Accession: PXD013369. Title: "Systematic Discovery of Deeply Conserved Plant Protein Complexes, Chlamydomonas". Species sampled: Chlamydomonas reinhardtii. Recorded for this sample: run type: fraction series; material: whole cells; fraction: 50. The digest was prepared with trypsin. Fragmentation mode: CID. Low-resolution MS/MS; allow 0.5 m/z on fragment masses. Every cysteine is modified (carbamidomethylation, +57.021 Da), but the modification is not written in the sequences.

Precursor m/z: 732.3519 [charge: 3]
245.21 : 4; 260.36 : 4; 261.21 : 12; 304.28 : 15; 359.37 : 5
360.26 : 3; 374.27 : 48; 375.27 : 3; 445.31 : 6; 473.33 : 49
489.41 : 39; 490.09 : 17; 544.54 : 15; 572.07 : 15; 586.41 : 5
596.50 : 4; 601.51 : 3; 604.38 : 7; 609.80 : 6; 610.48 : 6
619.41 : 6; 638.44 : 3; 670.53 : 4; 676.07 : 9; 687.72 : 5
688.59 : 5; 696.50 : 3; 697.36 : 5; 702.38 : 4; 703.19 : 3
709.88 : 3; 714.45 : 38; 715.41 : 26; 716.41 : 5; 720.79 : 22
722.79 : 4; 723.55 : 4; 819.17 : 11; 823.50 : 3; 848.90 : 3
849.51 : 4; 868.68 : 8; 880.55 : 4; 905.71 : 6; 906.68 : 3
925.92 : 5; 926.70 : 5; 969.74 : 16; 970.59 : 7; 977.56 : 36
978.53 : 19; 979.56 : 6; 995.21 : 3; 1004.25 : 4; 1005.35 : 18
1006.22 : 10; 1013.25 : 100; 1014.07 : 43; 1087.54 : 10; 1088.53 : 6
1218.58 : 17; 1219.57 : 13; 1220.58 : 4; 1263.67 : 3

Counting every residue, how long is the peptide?
Number of residues: 20.

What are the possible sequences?
1. AVSSDVYVHEMPGGQYTNLK (99%)

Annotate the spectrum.
ion	m/z
y18(2+)	1013.25
y3	374.27
y9(2+)	489.41
y9	977.56
y9 M+1	978.53
b11	1218.58
y17(2+)	969.74
b10(2+)	544.54
b11 M+1	1219.57
y14(2+)	819.17
b10	1087.54
y18(3+)	676.07
y15(2+)	868.68
y11(2+)	619.41
b11(2+)	609.80
b10 M+1	1088.53
y16(2+)	925.92
y8	880.55
y2	260.36
y5	638.44
y3 M+1	375.27
y7	823.50

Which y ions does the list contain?
y2, y3, y5, y7, y8, y9, y11, y14, y15, y16, y17 and y18.

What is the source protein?
Uncharacterized protein (CHLRE_06g258700v5, A0A2K3DMK8), residues 585 to 604.